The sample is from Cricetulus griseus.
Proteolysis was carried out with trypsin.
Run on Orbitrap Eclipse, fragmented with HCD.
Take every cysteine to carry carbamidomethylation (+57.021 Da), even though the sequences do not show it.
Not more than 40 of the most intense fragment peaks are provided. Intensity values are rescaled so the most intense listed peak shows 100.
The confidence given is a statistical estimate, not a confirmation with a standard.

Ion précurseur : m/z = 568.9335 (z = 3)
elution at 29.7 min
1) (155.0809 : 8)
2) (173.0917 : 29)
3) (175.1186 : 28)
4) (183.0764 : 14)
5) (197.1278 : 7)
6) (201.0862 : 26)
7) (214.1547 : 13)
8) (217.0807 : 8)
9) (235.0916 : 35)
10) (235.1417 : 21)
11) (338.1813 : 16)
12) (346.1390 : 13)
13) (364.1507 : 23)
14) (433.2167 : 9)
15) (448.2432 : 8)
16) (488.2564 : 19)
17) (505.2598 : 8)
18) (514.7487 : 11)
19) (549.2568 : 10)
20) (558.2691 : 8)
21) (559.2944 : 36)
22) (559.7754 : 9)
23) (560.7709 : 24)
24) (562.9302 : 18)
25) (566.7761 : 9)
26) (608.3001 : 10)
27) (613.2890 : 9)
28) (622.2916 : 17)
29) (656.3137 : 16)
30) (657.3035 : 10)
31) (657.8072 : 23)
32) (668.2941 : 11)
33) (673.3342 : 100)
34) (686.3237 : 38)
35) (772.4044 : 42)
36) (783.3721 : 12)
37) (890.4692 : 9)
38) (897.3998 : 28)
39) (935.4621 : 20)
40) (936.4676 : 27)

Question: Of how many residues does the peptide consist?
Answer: A total of 15 residues.

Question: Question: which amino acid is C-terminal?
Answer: That is aspartate (D).

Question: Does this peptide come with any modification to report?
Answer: Modifications to report: none.

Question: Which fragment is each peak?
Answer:
217.0807	y2-H2O
235.0916	y2
433.2167	b7^2+
514.7487	b8^2+
549.2568	b9-H2O^2+
558.2691	b9^2+
562.9302	prec-H2O^3+
613.2890	b10-H2O^2+
622.2916	b10^2+
657.8072	b11^2+
686.3237	b12^2+

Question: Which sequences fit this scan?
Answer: RIEHNQSYSQAGVTD (prob. 99%)

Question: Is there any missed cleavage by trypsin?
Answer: 1 found, after R1.

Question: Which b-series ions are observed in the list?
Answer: b7, b8, b9, b10, b11 and b12.

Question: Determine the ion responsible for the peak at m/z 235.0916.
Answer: The peak at m/z 235.0916 belongs to y2, i.e. the last 2 residues (TD), charge 1+.